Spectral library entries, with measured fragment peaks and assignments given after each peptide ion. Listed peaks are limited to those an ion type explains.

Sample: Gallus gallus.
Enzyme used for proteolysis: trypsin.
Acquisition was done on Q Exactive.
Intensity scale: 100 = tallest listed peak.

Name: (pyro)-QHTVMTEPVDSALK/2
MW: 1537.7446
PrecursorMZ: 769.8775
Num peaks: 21
110.07 42 immonium H
130.09 17 y1-NH3
147.11 34 y1
312.15 18 PVD internal
332.14 50 b3-H2O
350.14 100 b3
418.26 30 y4
421.22 29 y8-NH3^2
431.20 49 b4-H2O
449.21 62 b4
533.30 18 y5
580.26 17 b5
663.29 20 b6-H2O
729.42 69 y7
760.87 21 precursor-H2O^2
792.33 15 b7-H2O
858.46 16 y8
959.50 53 y9
1090.54 74 y10
1189.60 20 y11
1290.64 14 y12
Match confidence: near certain, 99%

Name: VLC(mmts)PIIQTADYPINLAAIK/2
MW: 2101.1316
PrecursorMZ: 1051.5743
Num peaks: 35
101.07 11 immonium Q
129.10 16 y1-H2O
136.08 25 immonium Y
147.11 29 y1
183.15 74 PI-CO internal
211.14 100 PI internal
219.06 9 C(mmts)P-CO internal
228.13 10 IN internal
242.15 10 IQ internal
247.06 24 C(mmts)P internal
260.20 15 y2
299.17 9 NLA internal
331.24 16 y3
360.14 52 LC(mmts)P internal
362.16 16 b3
370.21 10 NLAA internal
402.27 32 y4
438.27 11 PINL internal
452.29 23 PIIQ internal
459.21 28 b4
473.23 28 LC(mmts)PI internal
509.31 8 PINLA internal
515.36 14 y5
544.30 11 a5
572.29 23 b5
580.35 20 PINLAA internal
685.39 11 b6
839.54 99 y8
1002.60 55 y9
1117.62 52 y10
1188.66 57 y11
1289.71 100 y12
1400.74 51 y13-NH3
1417.77 65 y13
1530.84 59 y14
Match confidence: near certain, 99%

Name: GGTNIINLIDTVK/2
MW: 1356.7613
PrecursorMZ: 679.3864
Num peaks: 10
147.11 77 y1
330.14 15 b4
347.23 19 y3
426.20 17 b5-NH3
443.23 21 b5
462.25 21 y4
575.34 18 y5
688.42 21 y6
802.47 49 y7
915.55 100 y8
Match confidence: near certain, 99%

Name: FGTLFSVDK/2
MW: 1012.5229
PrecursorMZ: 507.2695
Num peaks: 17
120.08 100 immonium F
147.11 11 y1
177.10 8 a2
197.13 4 TL-H2O internal
205.10 10 b2
215.14 6 TL internal
235.11 3 FS internal
262.14 15 y2
306.15 5 b3
361.21 6 y3
424.73 5 y8-H2O^2
448.24 13 y4
595.31 19 y5
708.39 8 y6
809.44 5 y7
848.45 4 y8-H2O
866.46 10 y8
Match confidence: near certain, 99%

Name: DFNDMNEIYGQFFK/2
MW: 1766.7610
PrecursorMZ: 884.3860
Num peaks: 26
101.07 11 immonium Q
104.05 11 immonium M
120.08 57 immonium F
129.10 23 y1-H2O
136.08 18 immonium Y
147.11 27 y1
202.08 9 ND-CO internal
230.08 20 ND internal
235.11 100 a2
263.10 33 b2
294.18 26 y2
333.16 10 GQF internal
349.15 15 a3
357.18 9 NEI internal
377.15 17 b3
441.25 33 y3
475.15 8 b4-NH3
492.17 29 b4
552.29 6 y4-NH3
626.33 60 y5
789.39 70 y6
875.39 13 precursor-H2O^2
902.48 36 y7
1031.52 27 y8
1145.56 42 y9
1276.59 18 y10
Match confidence: near certain, 99%